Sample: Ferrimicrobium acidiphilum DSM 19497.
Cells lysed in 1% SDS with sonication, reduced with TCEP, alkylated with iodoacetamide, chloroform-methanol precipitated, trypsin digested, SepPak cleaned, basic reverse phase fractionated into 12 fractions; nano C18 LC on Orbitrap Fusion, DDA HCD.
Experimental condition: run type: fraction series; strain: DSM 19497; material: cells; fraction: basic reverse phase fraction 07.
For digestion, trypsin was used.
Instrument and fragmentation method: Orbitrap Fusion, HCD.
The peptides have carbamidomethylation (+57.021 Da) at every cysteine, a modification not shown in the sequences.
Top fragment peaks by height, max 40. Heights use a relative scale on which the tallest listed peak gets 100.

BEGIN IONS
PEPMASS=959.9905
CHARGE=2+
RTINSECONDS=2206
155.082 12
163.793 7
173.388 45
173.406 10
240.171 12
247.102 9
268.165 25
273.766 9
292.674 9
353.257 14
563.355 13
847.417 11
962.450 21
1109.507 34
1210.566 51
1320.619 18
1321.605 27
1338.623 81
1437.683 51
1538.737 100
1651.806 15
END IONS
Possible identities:
- GPIITVQTFDTEEEAIR [99%]
PTMs: none; Molecular formula: C84H135N21O30; Error: -1.0 ppm; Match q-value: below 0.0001; From protein: Gamma-aminobutyraldehyde dehydrogenase (prr, A0A0D8FY51); Protein positions: 381-397; Observed mass: 1917.966 Da
Explained peaks: 155.082 -> b2; 240.171 -> a3; 268.165 -> b3; 563.355 -> b6-H2O; 847.417 -> y7; 962.450 -> y8; 1109.507 -> y9; 1210.566 -> y10; 1320.619 -> y11-H2O; 1321.605 -> y11-NH3; 1338.623 -> y11; 1437.683 -> y12; 1538.737 -> y13; 1651.806 -> y14